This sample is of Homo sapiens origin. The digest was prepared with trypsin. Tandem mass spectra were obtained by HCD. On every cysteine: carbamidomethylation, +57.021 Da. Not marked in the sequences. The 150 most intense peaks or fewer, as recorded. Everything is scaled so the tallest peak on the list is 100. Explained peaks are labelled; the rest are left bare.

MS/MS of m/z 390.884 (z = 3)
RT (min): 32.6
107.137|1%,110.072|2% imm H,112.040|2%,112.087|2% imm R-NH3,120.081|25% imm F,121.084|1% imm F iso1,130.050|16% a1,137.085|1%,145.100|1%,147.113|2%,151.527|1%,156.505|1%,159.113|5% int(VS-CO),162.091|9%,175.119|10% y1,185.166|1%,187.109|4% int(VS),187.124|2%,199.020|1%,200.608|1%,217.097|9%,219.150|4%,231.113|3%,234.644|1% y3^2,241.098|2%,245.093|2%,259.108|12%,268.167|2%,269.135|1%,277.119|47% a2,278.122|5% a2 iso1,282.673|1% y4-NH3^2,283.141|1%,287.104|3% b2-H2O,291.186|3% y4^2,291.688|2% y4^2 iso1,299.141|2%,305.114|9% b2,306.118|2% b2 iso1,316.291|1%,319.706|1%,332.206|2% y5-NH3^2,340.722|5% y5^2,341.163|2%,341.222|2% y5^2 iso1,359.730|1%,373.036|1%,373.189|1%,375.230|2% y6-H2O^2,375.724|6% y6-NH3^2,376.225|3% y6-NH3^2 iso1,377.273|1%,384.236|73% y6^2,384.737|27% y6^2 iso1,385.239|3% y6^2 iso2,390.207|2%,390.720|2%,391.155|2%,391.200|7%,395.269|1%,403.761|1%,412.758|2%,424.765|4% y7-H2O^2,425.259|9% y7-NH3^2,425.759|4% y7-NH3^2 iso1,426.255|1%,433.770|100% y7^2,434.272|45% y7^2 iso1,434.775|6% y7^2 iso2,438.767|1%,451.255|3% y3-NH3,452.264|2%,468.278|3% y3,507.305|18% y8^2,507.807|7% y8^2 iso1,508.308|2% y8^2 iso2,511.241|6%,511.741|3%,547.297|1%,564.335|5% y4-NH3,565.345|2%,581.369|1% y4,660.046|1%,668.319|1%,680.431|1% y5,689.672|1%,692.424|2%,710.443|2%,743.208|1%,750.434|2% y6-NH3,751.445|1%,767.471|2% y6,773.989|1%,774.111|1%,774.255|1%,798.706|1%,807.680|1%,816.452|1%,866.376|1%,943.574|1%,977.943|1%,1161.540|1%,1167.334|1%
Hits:
1. [Acetyl]-DFVSVLHRR (prob. 99%)
Formula: C52H83N17O14; Explained intensity: 79%; Taxon: Homo sapiens; Observed mass: 1169.630 Da